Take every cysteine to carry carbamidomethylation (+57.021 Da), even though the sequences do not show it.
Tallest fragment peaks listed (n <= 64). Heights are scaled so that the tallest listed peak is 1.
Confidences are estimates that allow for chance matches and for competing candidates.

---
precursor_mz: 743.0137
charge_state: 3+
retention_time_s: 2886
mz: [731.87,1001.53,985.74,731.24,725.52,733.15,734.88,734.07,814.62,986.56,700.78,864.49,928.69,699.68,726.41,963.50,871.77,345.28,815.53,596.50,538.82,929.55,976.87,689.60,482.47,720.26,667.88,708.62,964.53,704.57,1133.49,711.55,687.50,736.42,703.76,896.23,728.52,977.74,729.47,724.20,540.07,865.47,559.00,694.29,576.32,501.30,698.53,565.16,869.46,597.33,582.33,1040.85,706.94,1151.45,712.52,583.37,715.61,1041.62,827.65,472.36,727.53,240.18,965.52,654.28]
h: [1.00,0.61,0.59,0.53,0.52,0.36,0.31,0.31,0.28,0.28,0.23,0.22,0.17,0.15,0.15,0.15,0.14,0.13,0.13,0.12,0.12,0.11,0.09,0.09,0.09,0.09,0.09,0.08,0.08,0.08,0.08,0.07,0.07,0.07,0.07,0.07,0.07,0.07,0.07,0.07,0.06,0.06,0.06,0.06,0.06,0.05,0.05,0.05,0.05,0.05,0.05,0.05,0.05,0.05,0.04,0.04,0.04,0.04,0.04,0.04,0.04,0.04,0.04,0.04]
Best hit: EKNNNYSADDIVCQETAKK
Estimated probability: 0.99
Mods: only the fixed ones
Molecular formula: C91H147N27O36S
Calculated monoisotopic mass: 2226.0223 Da
Intensity explained: 30%
Bond coverage: 11 of 18
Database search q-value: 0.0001
Precursor neutral mass: 2226.019 Da
Order taken from the database: E1-K2, A8-D9, Q14-K19
Identified fragments:
- y(6), 704.57
- y(7), 864.49
- y(8), 963.50
- y(8)++, 482.47
- y(9)++, 538.82
- y(10)++, 596.50
- y(12)++, 689.60
- y(13)++, 733.15
- y(14)++, 814.62
- y(15)++, 871.77
- y(16)++, 928.69
- y(17)++, 985.74
- b(10), 1151.45
- b(2)-H2O, 240.18
- b(5)-H2O, 582.33
- b(10)-H2O, 1133.49
- y(7) isotope, 865.47
- y(8) isotope, 964.53

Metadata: Sample origin: Magallana gigas. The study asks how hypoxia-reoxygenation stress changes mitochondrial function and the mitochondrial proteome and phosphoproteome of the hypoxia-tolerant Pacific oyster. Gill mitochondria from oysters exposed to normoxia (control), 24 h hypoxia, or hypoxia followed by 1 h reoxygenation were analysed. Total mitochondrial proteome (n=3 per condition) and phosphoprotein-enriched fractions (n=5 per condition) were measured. The peptides result from digestion with trypsin. Precursors were fragmented using CID. Low-resolution MS/MS; allow 0.5 m/z on fragment masses.